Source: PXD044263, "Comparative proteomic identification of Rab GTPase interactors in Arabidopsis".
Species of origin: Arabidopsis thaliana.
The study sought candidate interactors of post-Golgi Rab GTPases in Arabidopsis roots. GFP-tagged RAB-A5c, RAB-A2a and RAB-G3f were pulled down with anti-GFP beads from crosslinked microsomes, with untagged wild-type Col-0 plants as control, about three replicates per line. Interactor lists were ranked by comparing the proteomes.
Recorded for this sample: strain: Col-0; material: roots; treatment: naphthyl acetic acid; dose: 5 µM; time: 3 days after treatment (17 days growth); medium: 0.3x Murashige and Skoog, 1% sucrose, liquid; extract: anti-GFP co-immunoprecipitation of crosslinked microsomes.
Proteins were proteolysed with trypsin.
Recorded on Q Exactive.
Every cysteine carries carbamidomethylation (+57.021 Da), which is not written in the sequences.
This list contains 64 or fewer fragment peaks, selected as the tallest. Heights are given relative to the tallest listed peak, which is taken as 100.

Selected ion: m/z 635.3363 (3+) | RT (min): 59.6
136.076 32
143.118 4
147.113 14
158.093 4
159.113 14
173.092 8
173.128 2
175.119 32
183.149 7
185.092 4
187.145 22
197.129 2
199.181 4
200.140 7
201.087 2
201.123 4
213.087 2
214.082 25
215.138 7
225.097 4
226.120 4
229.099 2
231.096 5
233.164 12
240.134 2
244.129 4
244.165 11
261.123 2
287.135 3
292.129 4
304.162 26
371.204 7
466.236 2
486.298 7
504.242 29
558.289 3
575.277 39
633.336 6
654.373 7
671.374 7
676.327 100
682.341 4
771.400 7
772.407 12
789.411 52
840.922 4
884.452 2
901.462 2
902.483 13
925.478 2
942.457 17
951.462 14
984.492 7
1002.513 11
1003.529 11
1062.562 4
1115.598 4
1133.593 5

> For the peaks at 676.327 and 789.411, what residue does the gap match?
The step is 113.084; leucine or isoleucine (L/I) has residue mass 113.084 and matches it.

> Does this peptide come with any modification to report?
Modifications to report: none.

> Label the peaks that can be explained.
m/z 158.093: y1-NH3+
m/z 173.092: int. TA
m/z 175.119: y1+
m/z 187.145: int. IT-CO
m/z 197.129: int. IT-H2O
m/z 200.140: b2+
m/z 201.087: int. AE
m/z 213.087: int. TE-H2O
m/z 215.138: int. IT
m/z 231.096: int. TE
m/z 244.129: int. KD
m/z 287.135: y2-NH3+
m/z 304.162: y2+
m/z 504.242: y4+
m/z 558.289: b5+
m/z 575.277: y5+
m/z 671.374: b6+
m/z 676.327: y6+
m/z 771.400: y7-H2O+
m/z 789.411: y7+
m/z 901.462: b8+
m/z 984.492: b9-H2O+
m/z 1002.513: b9+
m/z 1115.598: b10+

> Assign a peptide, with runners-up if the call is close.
{"AKDKDITETLLTAAEER": 0.99}

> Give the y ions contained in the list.
y1, y2, y4, y5, y6 and y7.

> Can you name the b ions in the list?
b2, b5, b6, b8, b9 and b10.

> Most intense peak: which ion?
m/z 676.327 represents y6+, namely the last 6 residues (TAAEER), charge 1+.

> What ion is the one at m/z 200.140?
That's b2+ at m/z 200.140, in other words the first 2 residues (AK), charge 1+.